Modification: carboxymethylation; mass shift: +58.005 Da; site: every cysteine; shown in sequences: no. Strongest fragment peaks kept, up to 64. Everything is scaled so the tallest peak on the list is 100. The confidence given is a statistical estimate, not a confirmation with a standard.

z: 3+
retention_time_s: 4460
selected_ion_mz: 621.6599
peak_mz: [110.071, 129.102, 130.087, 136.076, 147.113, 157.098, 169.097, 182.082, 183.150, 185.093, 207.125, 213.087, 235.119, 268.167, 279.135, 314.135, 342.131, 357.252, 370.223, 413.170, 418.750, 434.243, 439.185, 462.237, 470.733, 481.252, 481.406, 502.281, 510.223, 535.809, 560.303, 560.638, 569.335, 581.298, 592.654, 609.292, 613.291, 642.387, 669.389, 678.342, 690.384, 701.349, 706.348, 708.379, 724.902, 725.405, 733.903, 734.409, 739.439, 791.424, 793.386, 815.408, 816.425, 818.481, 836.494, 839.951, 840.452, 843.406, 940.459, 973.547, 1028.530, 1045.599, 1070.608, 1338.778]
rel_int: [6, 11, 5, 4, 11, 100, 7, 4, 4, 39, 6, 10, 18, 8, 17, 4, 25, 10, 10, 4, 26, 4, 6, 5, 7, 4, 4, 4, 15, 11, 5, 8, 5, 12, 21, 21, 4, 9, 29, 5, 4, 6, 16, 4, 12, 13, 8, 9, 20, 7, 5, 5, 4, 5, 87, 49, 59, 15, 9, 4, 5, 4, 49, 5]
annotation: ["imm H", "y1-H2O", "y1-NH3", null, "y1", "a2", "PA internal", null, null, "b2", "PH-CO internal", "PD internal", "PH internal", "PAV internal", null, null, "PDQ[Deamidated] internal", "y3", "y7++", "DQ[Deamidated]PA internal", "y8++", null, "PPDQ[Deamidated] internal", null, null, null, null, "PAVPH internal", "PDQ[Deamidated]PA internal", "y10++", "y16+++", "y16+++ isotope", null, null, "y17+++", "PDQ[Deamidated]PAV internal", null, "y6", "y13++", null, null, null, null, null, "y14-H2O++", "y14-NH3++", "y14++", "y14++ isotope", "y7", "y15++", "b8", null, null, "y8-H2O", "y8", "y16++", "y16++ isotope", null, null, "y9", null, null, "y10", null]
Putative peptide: SPPDQ[Deamidated]PAVPHPPPSTPIK - near certain
Mods: deamidation on Q5
Calculated monoisotopic mass: 1861.9574 Da
Precursor mass error: +0.2 ppm
Share of listed intensity explained: 83%
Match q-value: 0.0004
From protein: Alpha-adducin (ADD1, P35611)
Position in protein: 600-617
Observed mass: 1861.958 Da
Stretches of unproven order: P6-V8, P13-T15, P16-I17

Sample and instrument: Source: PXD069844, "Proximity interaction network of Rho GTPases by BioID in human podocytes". Species of origin: Homo sapiens. Experimental condition: material: immortalized podocytes, streptavidin pulldown; treatment: BioID bait Rac1; genotype: wild type. Protease: trypsin. MS instrument: Orbitrap Fusion.